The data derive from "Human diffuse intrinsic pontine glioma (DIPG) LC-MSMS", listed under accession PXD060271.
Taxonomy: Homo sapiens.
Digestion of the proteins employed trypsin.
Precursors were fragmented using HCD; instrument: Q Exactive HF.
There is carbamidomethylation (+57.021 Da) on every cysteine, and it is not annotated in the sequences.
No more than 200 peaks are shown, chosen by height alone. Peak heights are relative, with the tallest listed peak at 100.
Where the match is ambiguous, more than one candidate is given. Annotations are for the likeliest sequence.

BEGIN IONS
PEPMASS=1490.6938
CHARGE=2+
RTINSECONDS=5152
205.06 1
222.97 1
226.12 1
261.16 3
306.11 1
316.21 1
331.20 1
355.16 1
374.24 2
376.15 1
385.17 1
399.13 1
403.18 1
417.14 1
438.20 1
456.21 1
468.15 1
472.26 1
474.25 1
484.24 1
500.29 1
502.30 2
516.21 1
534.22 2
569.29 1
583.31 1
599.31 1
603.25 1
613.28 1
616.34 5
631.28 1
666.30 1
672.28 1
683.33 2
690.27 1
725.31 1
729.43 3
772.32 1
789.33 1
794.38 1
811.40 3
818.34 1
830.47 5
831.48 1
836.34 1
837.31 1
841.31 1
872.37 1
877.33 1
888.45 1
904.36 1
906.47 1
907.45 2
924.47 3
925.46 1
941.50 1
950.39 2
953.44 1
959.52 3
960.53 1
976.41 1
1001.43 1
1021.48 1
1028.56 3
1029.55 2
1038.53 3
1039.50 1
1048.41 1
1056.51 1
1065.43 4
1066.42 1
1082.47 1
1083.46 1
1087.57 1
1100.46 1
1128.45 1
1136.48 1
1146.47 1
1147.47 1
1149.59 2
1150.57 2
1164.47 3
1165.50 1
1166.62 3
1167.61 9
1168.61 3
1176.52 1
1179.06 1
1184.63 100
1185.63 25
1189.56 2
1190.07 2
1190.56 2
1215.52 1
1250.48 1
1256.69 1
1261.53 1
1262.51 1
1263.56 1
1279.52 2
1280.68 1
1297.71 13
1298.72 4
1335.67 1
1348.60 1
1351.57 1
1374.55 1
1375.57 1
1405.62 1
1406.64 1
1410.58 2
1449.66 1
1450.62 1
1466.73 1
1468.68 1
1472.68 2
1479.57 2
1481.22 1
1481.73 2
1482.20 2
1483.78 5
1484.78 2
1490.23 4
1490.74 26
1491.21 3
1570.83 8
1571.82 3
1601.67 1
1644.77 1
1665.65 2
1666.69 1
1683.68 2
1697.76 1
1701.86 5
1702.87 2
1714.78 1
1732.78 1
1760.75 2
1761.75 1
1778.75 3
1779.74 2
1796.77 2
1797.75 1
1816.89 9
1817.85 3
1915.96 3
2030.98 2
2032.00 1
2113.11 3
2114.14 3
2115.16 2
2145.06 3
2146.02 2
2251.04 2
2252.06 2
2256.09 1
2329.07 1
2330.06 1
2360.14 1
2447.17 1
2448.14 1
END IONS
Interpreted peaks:
261.16: y2+ +NK
374.24: y3+ +I
502.30: y4+ +Q
616.34: y5+ +N
729.43: y6+ +L
830.47: y7+ +T
959.52: y8+ +E
1087.57: y9+ +Q
1184.63: y10+ +P
1297.71: y11+ +I
1483.78: y12+ +W
1570.83: y13+ +S
1701.86: y14+ +M
1816.89: y15+ +D
1915.96: y16+ +V
2030.98: y17+ +D
2145.06: y18+ +N
2360.14: y20+ +SQ
2447.17: y21+ +S
376.15: b3+ +VEM(+15.99)
534.22: b5+ +GT
836.34: b8+ +SSQ
950.39: b9+ +N
1065.43: b10+ +D
1164.47: b11+ +V
1279.52: b12+ +D
1410.58: b13+ +M
1683.68: b15+ +SW
1796.77: b16+ +I
599.31: y5-NH3+
941.50: y8-H2O+
1166.62: y10-H2O+
1167.61: y10-NH3+
1280.68: y11-NH3+
2256.09: y19-NH3+
516.21: b5-H2O+
603.25: b6-H2O+
690.27: b7-H2O+
818.34: b8-H2O+
1048.41: b10-NH3+
1146.47: b11-H2O+
1215.52: b12-CH4SO+
1261.53: b12-H2O+
1262.51: b12-NH3+
1479.57: b14-H2O+
1665.65: b15-H2O+
1778.75: b16-H2O+
1482.20: precursor-NH3++
205.06: int M(+15.99)G
226.12: int PQ
306.11: int M(+15.99)GT
355.16: int PQE
456.21: int PQET
683.33: int PQETLN
831.48: y7+ 13C
960.53: y8+ 13C
1066.42: b10+ 13C
1147.47: b11-H2O+ 13C
1168.61: y10-NH3+ 13C
1185.63: y10+ 13C
1298.72: y11+ 13C
1484.78: y12+ 13C
1702.87: y14+ 13C
1779.74: b16-H2O+ 13C
Hits:
- VEM(+15.99)GTSSQNDVDMSWIPQETLNQINK (0.99)
Modified residues: oxidation on M3
Chemical formula: C124H198N34O47S2
Monoisotopic mass: 2979.3590 Da
Precursor mass error: +4.7 ppm
Bonds covered: 20 of 25
Precursor neutral mass: 2979.373 Da
Order taken from the database: V1-M3, G4-T5, S7-Q8, N25-K26